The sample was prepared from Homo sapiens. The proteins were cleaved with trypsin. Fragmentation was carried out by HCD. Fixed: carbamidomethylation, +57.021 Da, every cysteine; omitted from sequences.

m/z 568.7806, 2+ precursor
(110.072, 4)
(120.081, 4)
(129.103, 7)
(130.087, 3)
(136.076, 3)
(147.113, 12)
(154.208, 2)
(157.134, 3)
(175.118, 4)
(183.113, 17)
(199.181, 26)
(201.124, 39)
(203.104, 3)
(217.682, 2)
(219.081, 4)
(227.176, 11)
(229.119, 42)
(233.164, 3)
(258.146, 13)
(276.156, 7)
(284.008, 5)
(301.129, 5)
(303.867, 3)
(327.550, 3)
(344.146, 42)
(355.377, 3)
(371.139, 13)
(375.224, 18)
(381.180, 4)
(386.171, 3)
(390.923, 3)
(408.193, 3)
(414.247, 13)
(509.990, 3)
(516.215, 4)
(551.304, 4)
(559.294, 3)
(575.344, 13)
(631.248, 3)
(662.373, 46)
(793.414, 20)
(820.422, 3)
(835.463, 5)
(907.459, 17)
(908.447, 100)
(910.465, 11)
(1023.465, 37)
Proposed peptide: LDDMSSIVQ[+0.9840]K (99%)
Mods: deamidation on Q9
Molecular formula: C47H81N11O19S
Share of listed intensity explained: 68%
Neutral mass: 1135.547 Da
Order not fixed by the main ion series: S6-I7
Fragment assignments:
908.45,y8
662.37,y6
229.12,b2
344.15,b3
201.12,a2
1023.47,y9
793.41,y7
375.22,y3
258.15,y2-H2O
575.34,y5
147.11,y1
129.10,y1-H2O
276.16,y2
219.08,internal-MS
130.09,y1-NH3